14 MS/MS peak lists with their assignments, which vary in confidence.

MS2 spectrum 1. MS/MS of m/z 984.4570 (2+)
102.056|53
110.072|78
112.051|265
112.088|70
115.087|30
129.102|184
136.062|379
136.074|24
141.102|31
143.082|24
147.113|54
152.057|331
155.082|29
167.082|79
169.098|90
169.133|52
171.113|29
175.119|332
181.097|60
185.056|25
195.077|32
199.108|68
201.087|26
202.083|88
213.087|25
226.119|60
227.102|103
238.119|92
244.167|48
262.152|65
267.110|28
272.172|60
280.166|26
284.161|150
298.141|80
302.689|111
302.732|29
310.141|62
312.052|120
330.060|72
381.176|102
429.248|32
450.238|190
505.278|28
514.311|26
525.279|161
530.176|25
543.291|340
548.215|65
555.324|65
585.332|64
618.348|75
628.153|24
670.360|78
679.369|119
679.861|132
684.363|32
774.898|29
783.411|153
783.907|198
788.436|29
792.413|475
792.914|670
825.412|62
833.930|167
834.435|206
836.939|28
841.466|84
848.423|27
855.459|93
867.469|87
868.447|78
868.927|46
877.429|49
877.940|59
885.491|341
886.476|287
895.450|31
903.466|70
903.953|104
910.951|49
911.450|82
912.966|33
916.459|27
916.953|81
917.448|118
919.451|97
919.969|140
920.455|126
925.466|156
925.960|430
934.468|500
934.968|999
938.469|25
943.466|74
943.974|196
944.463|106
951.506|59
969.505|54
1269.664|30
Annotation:
934.968	p-H3PO4++ iso1
792.914	y15++ iso1
934.468	p-H3PO4++
792.413	y15++
543.291	y5
175.119	y1
834.435	y16-H3PO4++ iso1
783.907	y15-NH3++
833.930	y16-H3PO4++
525.279	y5-H2O
783.411	y15-H2O++
679.369	y13++
202.083	b2
298.141	int(PEA)
670.360	y13-H2O++
112.088	imm. R-NH3
262.152	y2
102.056	imm. E
1269.664	y12-NH3
185.056	b2-NH3
Proposed peptide: NST(ph)PEASNVSSLRPPSSR as its M+2 isotope [more likely than not]

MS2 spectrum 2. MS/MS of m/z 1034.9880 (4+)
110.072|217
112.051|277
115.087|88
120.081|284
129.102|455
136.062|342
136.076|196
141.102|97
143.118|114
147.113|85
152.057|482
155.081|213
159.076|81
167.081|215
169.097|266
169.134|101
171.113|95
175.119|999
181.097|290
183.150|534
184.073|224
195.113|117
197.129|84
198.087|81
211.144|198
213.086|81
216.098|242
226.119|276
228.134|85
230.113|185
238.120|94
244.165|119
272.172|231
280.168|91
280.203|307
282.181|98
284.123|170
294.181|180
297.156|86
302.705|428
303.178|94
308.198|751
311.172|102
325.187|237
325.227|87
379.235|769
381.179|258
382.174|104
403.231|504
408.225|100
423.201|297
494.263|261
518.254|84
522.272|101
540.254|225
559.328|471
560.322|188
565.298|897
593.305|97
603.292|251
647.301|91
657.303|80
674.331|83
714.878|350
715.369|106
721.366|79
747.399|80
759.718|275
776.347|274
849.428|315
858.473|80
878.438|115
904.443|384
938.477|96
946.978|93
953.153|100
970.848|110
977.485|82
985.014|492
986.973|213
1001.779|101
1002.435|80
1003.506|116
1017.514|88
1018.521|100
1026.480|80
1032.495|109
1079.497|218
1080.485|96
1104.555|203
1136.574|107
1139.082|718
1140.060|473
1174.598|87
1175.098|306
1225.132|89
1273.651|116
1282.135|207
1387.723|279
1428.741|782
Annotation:
175.119	y1
565.298	b6
1428.741	y13
379.235	int(PPIA)
308.198	int(PPI)
1139.082	y21++
403.231	y3
904.443	y7
714.878	y13++
1175.098	y22++ iso1
759.718	y21+++
776.347	y6
494.263	b5
381.179	b4
325.187	int(PLN)
110.072	imm. H
1282.135	y24++
1104.555	y9
284.123	b3
1273.651	y24-NH3++
878.438	y16++
522.272	int(PISSH)
1018.521	y8 iso1
282.181	int(PIA)
593.305	int(PISSHA)
938.477	y17-NH3++
946.978	y17++
647.301	y5
1225.132	y23++
1017.514	y8
1174.598	y22++
228.134	int(GVA)
518.254	y4
159.076	a2
657.303	int(PPIAPT(ph))
Proposed peptide: ADPPIAPT(ph)PQNT(ph)PLNTAPISSHAQQPGVASIKEEDLDR as its M+1 isotope [about even] / ADPPIAPT(ph)PQN(deam)T(ph)PLNTAPISSHAQQPGVASIKEEDLDR [less likely] / ADPPIAPT(ph)PQNT(ph)PLN(deam)TAPISSHAQQPGVASIKEEDLDR [less likely] / ADPPIAPT(ph)PQ(deam)NT(ph)PLNTAPISSHAQQPGVASIKEEDLDR [less likely]
The extra dalton could be deamidation or an isotope peak.

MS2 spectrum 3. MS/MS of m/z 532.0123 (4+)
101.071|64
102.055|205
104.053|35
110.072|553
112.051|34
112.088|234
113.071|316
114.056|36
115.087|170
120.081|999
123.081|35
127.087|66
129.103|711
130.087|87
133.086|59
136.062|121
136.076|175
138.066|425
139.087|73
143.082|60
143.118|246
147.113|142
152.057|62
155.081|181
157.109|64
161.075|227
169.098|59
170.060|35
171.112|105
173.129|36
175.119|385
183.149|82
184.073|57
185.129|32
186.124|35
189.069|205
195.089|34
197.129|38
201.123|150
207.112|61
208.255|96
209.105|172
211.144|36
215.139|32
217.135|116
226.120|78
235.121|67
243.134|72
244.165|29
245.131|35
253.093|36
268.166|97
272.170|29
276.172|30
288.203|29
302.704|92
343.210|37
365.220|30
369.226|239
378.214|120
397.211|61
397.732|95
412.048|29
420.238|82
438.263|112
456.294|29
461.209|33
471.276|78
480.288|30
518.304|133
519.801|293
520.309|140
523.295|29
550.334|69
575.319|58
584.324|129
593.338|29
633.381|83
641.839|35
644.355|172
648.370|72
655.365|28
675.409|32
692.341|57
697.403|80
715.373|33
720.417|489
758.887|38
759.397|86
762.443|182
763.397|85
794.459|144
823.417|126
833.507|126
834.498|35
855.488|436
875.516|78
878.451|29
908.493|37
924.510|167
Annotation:
120.081	imm. F
110.072	imm. H
175.119	y1
519.801	y9-H3PO4++
369.226	y3
112.088	imm. R-NH3
102.055	imm. E
584.324	y10-H3PO4++
268.166	b3
183.149	a2
471.276	y8-H3PO4++
157.109	y1-H2O
397.211	int(PGIE)
758.887	y13-H3PO4++
211.144	b2
641.839	y11-H3PO4++
715.373	y12-H3PO4++
276.172	y5-H3PO4++
272.170	y2
Proposed peptide: LPGIESFDEPHRPLS(ph)PPR as its M+1 isotope [about even]

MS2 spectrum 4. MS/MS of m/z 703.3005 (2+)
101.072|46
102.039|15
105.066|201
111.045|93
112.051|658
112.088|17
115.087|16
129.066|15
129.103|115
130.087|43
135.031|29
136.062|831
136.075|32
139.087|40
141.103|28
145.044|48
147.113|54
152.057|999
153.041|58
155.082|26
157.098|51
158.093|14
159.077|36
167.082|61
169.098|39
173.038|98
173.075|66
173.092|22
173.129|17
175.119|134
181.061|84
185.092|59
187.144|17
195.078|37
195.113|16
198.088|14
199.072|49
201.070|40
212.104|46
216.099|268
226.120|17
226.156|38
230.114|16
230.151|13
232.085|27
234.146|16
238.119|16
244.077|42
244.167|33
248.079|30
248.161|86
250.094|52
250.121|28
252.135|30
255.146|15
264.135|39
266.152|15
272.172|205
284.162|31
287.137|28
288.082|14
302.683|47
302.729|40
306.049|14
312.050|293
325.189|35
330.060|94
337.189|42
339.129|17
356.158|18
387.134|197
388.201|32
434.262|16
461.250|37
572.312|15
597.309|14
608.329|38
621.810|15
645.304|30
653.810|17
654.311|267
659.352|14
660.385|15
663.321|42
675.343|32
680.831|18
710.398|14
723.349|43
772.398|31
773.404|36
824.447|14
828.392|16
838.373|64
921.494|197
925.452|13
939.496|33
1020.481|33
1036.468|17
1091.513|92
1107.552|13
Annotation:
216.099	b2
654.311	p-H3PO4++ iso1
129.103	y1-H2O
1091.513	y11-H3PO4
248.161	y2
838.373	y8
147.113	y1
199.072	b2-NH3
101.072	imm. Q
723.349	y7
130.087	y1-NH3
608.329	y6
1020.481	y10-H3PO4
287.137	b3
356.158	b4-H3PO4
653.810	p-H3PO4++
434.262	y4
198.088	b2-H2O
230.151	y2-H2O
Proposed peptide: SQAS(ph)LDDSSSVTK as its M+1 isotope [highly likely]
Modified residues: phosphorylation on S4 | Molecular formula: C52H90N15O28P

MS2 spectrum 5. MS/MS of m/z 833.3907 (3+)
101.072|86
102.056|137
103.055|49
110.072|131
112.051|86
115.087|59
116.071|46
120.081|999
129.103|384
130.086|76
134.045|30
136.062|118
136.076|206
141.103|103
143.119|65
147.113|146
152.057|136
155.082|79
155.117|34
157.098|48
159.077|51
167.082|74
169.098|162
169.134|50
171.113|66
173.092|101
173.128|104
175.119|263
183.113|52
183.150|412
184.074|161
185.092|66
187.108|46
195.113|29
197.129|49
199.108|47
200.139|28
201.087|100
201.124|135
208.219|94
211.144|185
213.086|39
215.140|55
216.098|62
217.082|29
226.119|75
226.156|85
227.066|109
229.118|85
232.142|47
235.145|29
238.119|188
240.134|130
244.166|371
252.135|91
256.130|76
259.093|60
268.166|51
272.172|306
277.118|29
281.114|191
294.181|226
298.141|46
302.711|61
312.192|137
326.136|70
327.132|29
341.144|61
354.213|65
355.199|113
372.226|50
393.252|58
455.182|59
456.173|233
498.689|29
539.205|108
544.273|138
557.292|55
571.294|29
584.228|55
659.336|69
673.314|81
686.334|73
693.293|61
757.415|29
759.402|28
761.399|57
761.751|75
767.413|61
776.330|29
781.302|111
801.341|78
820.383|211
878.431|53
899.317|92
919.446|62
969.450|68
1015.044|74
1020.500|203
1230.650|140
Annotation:
120.081	imm. F
129.103	y1-H2O
244.166	y2
456.173	int(PAGDD)
294.181	int(PIT-H2O)
820.383	y7
136.076	imm. Y
1020.500	y9
238.119	int(PAS-H2O)
147.113	y1
1230.650	y11
544.273	y5
312.192	int(PIT)
102.056	imm. E
355.199	y3-NH3
899.317	b8
101.072	imm. Q
226.156	y2-H2O
673.314	y6
801.341	b8-H3PO4
256.130	int(PAS)
130.086	y1-NH3
226.119	int(PAG)
354.213	y3-H2O
919.446	y8
341.144	int(DQP)
372.226	y3
571.294	b6-H3PO4
235.145	a2
Proposed peptide: VYT(ph)PAGDDPASIPITVFEGDQPK as its M+1 isotope [highly likely]
Modified residues: phosphorylation on T3 | Molecular formula: C109H166N25O40P

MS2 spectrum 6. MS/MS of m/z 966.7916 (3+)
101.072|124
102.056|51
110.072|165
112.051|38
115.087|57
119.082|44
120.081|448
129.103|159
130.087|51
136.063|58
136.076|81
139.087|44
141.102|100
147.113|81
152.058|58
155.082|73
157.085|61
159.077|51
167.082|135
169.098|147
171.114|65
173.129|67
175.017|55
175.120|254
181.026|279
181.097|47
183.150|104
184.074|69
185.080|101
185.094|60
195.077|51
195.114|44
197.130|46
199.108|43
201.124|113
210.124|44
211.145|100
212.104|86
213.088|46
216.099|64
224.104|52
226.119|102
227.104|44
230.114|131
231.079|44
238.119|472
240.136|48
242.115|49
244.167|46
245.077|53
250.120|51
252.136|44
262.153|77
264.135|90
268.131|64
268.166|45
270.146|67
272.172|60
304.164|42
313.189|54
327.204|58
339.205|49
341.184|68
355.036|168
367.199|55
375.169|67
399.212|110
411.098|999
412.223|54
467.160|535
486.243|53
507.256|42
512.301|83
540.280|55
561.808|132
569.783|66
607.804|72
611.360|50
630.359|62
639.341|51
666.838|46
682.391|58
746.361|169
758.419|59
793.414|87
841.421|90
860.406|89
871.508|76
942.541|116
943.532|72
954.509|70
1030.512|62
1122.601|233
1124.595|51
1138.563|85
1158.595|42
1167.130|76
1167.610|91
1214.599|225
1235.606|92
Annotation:
175.120	y1
110.072	imm. H
101.072	imm. Q
942.541	y8
264.135	b5-H3PO4++
512.301	y9-H2O++
871.508	y7
1167.130	y22-H3PO4++
630.359	y5
758.419	y6
102.056	a1
213.088	b2-H3PO4
304.164	y2
Proposed peptide: ET(ph)RSAS(ph)IAQVHDTATQVALQNVIER as its M+1 isotope [less likely] / ET(ph)RS(ph)ASIAQVHDTATQVALQNVIER as its M+1 isotope [less likely] / ETRS(ph)AS(ph)IAQVHDTATQVALQNVIER as its M+1 isotope [less likely] / ET(ph)RSASIAQVHDTAT(ph)QVALQNVIER as its M+1 isotope [less likely]
Positional isomers that this scan does not fully resolve.

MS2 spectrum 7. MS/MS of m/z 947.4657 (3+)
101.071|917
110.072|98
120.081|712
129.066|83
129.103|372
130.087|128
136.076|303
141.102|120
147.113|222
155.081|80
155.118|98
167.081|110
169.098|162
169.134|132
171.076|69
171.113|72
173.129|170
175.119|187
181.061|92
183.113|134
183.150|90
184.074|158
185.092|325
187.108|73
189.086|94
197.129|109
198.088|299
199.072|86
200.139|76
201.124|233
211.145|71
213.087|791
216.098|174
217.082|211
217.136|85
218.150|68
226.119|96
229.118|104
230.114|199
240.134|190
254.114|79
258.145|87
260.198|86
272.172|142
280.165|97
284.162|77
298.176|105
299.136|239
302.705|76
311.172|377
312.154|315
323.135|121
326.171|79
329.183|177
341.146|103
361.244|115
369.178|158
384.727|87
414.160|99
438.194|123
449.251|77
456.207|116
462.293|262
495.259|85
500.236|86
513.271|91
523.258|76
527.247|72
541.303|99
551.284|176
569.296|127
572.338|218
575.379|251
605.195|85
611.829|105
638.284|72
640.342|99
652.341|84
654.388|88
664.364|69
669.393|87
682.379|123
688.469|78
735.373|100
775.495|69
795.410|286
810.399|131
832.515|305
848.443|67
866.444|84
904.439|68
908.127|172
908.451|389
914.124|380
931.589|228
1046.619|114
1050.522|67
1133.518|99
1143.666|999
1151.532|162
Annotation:
1143.666	y11
101.071	imm. Q
311.172	b3-H2O
129.103	y1-H2O
312.154	b3-NH3
832.515	y8
462.293	y4
575.379	y5
201.124	b2
931.589	y9
147.113	y1
572.338	y11++
240.134	int(GSI-H2O)
329.183	b3
173.129	a2
369.178	int(PDVG)
183.113	b2-H2O
130.087	y1-NH3
569.296	int(PDVGSI)
456.207	int(PDVGS)
361.244	y3
1046.619	y10
298.176	int(SIP)
280.165	int(SIP-H2O)
513.271	b5
258.145	int(GSI)
260.198	y2
500.236	int(PSSLD)
495.259	b5-H2O
326.171	int(IPD)
688.469	y6
775.495	y7
Proposed peptide: LSQPSSS(ph)PSSLDTQSIPDVGSILTTLK as its M+2 isotope [less likely] / LSQPSSSPSS(ph)LDTQ(deam)SIPDVGSILTTLK as its M+1 isotope [less likely] / LSQPSSSPSSLDTQS(ph)IPDVGSILTTLK as its M+2 isotope [less likely] / LSQPSS(ph)SPSSLDTQSIPDVGSILTTLK as its M+2 isotope [less likely]

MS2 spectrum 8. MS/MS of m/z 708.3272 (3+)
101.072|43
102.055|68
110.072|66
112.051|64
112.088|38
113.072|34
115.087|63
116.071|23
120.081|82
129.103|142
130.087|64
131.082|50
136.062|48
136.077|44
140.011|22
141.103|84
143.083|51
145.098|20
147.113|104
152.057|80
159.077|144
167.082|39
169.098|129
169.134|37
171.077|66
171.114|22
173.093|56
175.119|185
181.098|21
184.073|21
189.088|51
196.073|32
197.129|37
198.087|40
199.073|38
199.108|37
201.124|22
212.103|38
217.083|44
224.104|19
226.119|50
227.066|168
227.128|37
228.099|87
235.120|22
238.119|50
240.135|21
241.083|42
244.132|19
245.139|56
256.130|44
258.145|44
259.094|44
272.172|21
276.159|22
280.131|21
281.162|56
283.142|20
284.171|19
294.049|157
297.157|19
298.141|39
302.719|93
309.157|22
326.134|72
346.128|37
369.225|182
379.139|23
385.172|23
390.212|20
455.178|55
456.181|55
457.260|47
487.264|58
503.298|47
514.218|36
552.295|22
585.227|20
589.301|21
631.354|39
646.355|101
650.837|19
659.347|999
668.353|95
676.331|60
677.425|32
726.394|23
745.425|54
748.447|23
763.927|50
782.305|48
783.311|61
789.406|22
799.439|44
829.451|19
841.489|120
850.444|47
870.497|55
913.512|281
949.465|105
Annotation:
159.077	b2
129.103	y1-H2O
147.113	y1
228.099	b3-H3PO4
120.081	imm. F
102.055	imm. E
130.087	y1-NH3
131.082	a2
763.927	y15-H3PO4++
850.444	y8
258.145	y2-H2O
799.439	y16-H3PO4++
112.088	imm. R-NH3
514.218	b7-H3PO4
276.159	y2
Proposed peptide: TGS(ph)TAGGRPIIT(ph)PTTAGFEK as its M+1 isotope [about even] / TGST(ph)AGGRPIIT(ph)PTTAGFEK as its M+1 isotope [less likely]
Positional isomers that this scan does not fully resolve.

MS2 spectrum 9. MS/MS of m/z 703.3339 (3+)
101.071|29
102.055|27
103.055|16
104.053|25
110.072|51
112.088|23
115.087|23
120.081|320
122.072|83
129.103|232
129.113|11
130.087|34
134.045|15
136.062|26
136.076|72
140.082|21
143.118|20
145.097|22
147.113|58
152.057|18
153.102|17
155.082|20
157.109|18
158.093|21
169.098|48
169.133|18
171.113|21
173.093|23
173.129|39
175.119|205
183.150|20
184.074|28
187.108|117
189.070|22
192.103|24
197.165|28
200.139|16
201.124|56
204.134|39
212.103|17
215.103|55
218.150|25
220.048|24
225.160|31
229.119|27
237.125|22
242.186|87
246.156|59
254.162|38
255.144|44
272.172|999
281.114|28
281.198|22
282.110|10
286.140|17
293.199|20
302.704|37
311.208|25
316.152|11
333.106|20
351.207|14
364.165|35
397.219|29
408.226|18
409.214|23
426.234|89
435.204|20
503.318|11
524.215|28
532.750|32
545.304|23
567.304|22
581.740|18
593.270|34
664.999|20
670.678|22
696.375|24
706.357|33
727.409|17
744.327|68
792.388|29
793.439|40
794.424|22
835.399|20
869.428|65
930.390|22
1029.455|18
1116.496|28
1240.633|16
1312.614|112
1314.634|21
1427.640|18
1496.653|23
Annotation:
272.172	y2
175.119	y1
426.234	b4-H3PO4
242.186	b2
869.428	b17-H3PO4++
255.144	y2-NH3
254.162	y2-H2O
225.160	b2-NH3
792.388	y15++
524.215	b4
311.208	b3-H3PO4
112.088	imm. R-NH3
158.093	y1-NH3
157.109	y1-H2O
286.140	int(VAD)
129.113	imm. R
Proposed peptide: KLS(ph)DPVSVADSVGNDRDPR as its M+1 isotope [more likely than not]

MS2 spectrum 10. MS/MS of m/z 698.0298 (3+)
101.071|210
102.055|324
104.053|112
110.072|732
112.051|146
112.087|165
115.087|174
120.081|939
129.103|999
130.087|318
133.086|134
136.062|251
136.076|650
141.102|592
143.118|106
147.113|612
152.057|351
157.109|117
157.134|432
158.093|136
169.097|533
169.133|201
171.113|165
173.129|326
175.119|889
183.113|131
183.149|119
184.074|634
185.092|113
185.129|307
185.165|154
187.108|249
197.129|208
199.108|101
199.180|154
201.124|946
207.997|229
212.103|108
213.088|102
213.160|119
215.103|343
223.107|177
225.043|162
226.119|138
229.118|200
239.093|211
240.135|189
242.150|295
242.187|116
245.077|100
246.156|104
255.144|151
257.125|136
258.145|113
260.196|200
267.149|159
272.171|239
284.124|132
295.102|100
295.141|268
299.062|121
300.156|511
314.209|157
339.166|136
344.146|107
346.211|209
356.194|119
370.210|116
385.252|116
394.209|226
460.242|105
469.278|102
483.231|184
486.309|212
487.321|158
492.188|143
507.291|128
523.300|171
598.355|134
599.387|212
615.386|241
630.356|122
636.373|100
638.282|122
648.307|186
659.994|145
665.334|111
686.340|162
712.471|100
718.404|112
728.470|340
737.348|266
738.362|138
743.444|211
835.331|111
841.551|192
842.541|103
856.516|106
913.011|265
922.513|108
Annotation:
129.103	y1-H2O
147.113	y1
215.103	b2
728.470	y6
102.055	imm. E
130.087	y1-NH3
737.348	b8-H3PO4
187.108	a2
615.386	y5
101.071	imm. Q
260.196	y2
841.551	y7
487.321	y4
598.355	y5-NH3
638.282	b7-H3PO4
242.187	y2-H2O
835.331	b8
344.146	b3
Proposed peptide: VDEPGS(ph)AVIGSSALLQQVLK as its M+1 isotope [about even] / VDEPGSAVIGS(ph)SALLQQVLK as its M+1 isotope [less likely] / VDEPGSAVIGSS(ph)ALLQQVLK as its M+1 isotope [less likely]
Positional isomers that this scan does not fully resolve.

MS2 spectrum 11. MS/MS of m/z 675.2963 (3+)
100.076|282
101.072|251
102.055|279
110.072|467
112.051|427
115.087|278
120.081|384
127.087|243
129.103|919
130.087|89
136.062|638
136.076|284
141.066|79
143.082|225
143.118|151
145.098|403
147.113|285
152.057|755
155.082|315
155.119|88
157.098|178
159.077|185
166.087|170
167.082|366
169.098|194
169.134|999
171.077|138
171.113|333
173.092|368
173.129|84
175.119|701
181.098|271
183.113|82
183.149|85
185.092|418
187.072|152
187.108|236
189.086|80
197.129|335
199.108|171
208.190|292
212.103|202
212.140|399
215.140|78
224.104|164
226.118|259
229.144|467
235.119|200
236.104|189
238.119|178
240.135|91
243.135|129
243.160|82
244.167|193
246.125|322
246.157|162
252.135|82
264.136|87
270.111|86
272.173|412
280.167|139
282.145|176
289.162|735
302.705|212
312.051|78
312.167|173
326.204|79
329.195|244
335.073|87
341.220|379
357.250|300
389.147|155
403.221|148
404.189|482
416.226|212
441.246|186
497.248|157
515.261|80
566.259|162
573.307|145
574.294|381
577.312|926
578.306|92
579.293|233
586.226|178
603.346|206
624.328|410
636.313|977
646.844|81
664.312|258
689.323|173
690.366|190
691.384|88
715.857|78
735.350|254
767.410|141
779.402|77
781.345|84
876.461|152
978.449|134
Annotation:
636.313	y6
175.119	y1
136.076	imm. Y
102.055	a1
329.195	y3
579.293	y5
416.226	y4
159.077	a2
312.167	y3-NH3
497.248	b5-H2O
187.072	b2
270.111	b3-H2O
515.261	b5
Proposed peptide: EGTARPVS(ph)ATGS(ph)IGYSPGR as its M+1 isotope [about even] / EGTARPVS(ph)AT(ph)GSIGYSPGR as its M+1 isotope [less likely] / EGT(ph)ARPVS(ph)ATGSIGYSPGR as its M+1 isotope [less likely] / EGTARPVSAT(ph)GS(ph)IGYSPGR as its M+1 isotope [less likely]
Positional isomers that this scan does not fully resolve.

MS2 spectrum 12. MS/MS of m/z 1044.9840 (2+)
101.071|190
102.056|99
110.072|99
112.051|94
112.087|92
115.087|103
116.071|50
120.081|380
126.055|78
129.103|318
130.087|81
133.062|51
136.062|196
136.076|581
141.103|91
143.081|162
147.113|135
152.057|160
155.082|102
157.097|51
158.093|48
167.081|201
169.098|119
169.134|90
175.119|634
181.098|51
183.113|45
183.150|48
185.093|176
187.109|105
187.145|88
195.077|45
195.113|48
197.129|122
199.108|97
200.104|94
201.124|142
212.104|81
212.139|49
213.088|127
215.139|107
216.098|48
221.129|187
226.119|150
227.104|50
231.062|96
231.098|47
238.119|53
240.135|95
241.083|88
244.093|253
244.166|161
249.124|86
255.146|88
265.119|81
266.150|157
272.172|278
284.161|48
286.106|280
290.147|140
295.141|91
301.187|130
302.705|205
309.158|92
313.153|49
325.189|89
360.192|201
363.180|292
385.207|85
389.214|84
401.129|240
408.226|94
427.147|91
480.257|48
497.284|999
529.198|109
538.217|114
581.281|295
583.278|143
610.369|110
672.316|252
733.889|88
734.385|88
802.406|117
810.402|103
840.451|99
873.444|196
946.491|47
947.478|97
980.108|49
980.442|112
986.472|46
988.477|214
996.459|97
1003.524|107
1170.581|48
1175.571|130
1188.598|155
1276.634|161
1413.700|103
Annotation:
175.119	y1
136.076	imm. Y
244.093	int(DAG)
988.477	y9
360.192	b3-H2O
873.444	y8
101.071	imm. Q
1188.598	y11
290.147	y2
197.129	b2-H2O
802.406	y7
215.139	b2
1413.700	y14-H3PO4
102.056	imm. E
112.087	imm. R-NH3
187.145	a2
389.214	y3
1170.581	y11-H2O
158.093	y1-NH3
Proposed peptide: LTYAQS(ph)GVSIDAGNELVDR as its M+1 isotope [more likely than not] / LTYAQSGVS(ph)IDAGNELVDR as its M+1 isotope [less likely]
Positional isomers that this scan does not fully resolve.

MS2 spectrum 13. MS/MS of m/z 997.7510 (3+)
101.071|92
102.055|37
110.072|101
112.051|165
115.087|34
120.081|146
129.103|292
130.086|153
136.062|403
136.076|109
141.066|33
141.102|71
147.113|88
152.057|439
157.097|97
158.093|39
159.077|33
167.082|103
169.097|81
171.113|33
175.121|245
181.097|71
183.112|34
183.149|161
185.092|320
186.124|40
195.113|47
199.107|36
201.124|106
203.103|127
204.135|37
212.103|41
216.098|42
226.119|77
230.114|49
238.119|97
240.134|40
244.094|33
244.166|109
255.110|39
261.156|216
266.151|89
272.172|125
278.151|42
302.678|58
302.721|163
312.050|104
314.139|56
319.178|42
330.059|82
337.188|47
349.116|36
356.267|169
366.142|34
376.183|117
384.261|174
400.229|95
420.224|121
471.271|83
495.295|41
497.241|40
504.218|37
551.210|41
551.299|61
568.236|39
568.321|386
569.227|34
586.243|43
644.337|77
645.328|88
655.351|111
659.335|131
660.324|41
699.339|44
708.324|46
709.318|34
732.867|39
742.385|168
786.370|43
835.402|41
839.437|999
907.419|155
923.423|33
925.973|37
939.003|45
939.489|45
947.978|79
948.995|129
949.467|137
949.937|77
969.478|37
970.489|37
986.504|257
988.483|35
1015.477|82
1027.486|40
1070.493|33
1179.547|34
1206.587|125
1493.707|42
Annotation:
839.437	y8
568.321	y5
185.092	b2-H2O
986.504	y9
175.121	y1
742.385	y7
120.081	imm. F
203.103	b2
1206.587	y11
420.224	y8++
655.351	y6
136.076	imm. Y
110.072	imm. H
101.071	imm. Q
266.151	int(PPA)
471.271	y4
551.299	y5-NH3
314.139	b3-H2O
586.243	b6-H3PO4
319.178	y6-H2O++
158.093	y1-NH3
970.489	y9-NH3 iso1
969.478	y9-NH3
102.055	imm. E
Proposed peptide: TTENGT(ph)PTPSAHQT(ph)SNGYFPSSPPAQR as its M+1 isotope [less likely] / TTENGT(ph)PTPSAHQTS(ph)NGYFPSSPPAQR as its M+1 isotope [less likely] / TTENGT(ph)PT(ph)PSAHQTSNGYFPSSPPAQR as its M+1 isotope [less likely] / TTENGTPT(ph)PSAHQT(ph)SNGYFPSSPPAQR as its M+1 isotope [less likely]
Positional isomers that this scan does not fully resolve.

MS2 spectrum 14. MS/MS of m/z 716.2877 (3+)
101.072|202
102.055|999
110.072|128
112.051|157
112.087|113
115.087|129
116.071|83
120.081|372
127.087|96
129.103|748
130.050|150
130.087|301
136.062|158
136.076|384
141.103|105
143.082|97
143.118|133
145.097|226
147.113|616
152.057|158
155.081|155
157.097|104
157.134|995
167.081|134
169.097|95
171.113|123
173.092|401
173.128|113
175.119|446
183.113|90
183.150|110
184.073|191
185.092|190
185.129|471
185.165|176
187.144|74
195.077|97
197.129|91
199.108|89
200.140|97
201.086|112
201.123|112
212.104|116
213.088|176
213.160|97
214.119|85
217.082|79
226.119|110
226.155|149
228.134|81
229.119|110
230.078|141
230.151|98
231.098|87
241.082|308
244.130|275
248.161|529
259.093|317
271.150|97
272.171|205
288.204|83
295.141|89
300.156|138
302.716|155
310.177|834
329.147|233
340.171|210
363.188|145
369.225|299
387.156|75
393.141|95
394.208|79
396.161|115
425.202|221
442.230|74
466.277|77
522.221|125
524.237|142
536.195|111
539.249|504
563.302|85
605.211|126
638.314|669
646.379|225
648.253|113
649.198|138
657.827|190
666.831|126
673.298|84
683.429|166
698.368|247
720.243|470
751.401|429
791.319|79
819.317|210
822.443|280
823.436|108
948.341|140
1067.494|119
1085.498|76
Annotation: no assignments
Proposed peptide: no reliable match

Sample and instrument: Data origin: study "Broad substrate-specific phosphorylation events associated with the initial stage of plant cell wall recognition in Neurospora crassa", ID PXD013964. Sample species: Neurospora crassa. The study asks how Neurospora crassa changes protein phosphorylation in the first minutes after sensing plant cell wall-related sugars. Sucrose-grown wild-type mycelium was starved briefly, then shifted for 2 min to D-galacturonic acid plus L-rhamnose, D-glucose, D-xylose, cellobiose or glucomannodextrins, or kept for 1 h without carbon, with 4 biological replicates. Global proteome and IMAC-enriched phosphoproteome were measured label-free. The digest was prepared with trypsin. Acquired on Q Exactive.